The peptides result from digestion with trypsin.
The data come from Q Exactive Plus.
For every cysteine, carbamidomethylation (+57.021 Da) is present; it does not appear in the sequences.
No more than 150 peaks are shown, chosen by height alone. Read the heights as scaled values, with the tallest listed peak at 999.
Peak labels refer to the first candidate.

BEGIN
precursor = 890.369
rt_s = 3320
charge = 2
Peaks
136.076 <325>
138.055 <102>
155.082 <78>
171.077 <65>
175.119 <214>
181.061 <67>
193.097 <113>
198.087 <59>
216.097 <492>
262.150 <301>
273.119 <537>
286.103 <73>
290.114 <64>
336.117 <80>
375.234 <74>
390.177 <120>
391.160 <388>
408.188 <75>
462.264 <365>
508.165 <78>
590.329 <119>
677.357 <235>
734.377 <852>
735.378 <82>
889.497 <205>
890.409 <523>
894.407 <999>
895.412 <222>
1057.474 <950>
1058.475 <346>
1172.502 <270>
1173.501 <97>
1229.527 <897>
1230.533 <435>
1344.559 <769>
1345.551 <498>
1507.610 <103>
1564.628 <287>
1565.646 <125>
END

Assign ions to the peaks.
* 175.12 = y1
* 262.15 = y2
* 375.23 = y3
* 462.26 = y4
* 590.33 = y5
* 677.36 = y6
* 734.38 = y7
* 894.41 = y8
* 1057.47 = y9
* 1172.50 = y10
* 1229.53 = y11
* 1344.56 = y12
* 1507.61 = y13
* 1564.63 = y14
* 216.10 = b2
* 273.12 = b3
* 198.09 = b2-H2O
* 336.12 = int(GYD)
* 136.08 = immonium Y
* 735.38 = y7 isotope
* 895.41 = y8 isotope
* 1058.48 = y9 isotope
* 1173.50 = y10 isotope
* 1230.53 = y11 isotope

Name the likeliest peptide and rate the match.
TNGYDGDYCGSQSLSR (confidence 0.99)

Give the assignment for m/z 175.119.
mz=175.119; ion=y1; description=the last residue (R), charge 1+

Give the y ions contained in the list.
y1, y2, y3, y4, y5, y6, y7, y8, y9, y10, y11, y12, y13 and y14.

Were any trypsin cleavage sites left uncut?
No, none.

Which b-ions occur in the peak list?
b2 and b3.